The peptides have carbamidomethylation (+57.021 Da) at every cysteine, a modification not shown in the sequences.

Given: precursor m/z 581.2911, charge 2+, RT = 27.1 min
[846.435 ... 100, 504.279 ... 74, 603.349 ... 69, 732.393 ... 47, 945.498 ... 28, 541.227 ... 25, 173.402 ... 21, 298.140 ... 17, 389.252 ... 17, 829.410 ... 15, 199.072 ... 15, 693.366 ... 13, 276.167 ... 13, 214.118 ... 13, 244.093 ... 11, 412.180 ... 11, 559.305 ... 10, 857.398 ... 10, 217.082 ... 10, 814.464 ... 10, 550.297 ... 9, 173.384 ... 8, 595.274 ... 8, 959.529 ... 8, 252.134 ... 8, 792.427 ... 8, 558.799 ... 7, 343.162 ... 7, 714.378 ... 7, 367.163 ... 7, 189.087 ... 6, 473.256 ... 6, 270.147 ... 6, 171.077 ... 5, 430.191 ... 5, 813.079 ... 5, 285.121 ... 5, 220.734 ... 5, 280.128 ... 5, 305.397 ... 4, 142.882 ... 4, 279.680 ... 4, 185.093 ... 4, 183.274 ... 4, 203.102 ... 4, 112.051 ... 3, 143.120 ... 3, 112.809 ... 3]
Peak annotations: 276.17 y2 +TR | 389.25 y3 +L | 504.28 y4 +D | 603.35 y5 +V | 732.39 y6 +E | 846.44 y7 +N | 945.50 y8 +V | 473.26 y8²⁺ | 217.08 b2 +ES | 430.19 b4 +VN | 714.38 y6-H2O | 829.41 y7-NH3 | 199.07 b2-H2O | 298.14 b3-H2O | 412.18 b4-H2O | 541.23 b5-H2O | 189.09 a2 | 214.12 int VN | 244.09 int NE | 343.16 int VNE
Hits: {"ESVNEVDLTR": 0.99}
PTMs: none
Calculated monoisotopic mass: 1160.5673 Da
Precursor mass error: +0.3 ppm
Intensity explained: 72%
Bond coverage: 7 of 9
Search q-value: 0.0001
Protein: Ribulose bisphosphate carboxylase large chain (cbbL, A0A0D8FYF3)
Position in protein: 348-357
Taxon: Ferrimicrobium acidiphilum
Observed mass: 1160.568 Da
Order not fixed by the main ion series: E1-S2, T9-R10

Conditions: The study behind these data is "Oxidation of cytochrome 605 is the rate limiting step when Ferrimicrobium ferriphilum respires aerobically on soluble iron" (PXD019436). organism=Ferrimicrobium acidiphilum DSM 19497. Conditions of this sample: run type: fraction series; strain: DSM 19497; material: cells; fraction: basic reverse phase fraction 02. Enzyme: trypsin. The instrument was Orbitrap Fusion, and the fragmentation method was HCD.